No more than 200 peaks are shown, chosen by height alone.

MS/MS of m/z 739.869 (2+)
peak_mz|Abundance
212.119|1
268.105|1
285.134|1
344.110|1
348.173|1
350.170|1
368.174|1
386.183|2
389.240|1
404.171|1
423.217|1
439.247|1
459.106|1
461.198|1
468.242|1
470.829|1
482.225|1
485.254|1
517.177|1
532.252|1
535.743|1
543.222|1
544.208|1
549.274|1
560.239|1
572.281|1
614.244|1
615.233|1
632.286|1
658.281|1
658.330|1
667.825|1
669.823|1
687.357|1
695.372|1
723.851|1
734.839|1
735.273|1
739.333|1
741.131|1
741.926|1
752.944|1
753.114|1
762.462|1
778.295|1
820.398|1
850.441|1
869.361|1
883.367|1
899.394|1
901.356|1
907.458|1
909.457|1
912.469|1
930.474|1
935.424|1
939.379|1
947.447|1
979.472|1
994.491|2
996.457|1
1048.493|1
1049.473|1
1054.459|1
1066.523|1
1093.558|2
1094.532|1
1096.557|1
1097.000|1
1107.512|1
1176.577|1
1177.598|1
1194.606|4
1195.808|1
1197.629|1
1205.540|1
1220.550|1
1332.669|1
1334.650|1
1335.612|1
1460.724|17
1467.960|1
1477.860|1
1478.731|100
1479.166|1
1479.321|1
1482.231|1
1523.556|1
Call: FHTVSGSK(hib)C(cam)EIK
Match probability: 0.35
Matched peaks: 1478.731 [precursor] | 1194.606 [y10] | 994.491 [y8] | 1093.558 [y9] | 386.183 [b3] | 572.281 [b5] | 285.134 [b2] | 485.254 [b4] | 930.474 [b8] | 907.458 [y7] | 368.174 [b3-H2O] | 549.274 [y4] | 850.441 [y6] | 389.240 [y3]

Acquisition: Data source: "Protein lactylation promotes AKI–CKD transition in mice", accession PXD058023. The sample analysed here came from Mus musculus. Experimental condition: material: kidney. Cleaved with trypsin. Spectra from timsTOF Pro. These are deconvoluted peaks, so an ion of higher charge, the precursor included, can appear at its 1+ m/z.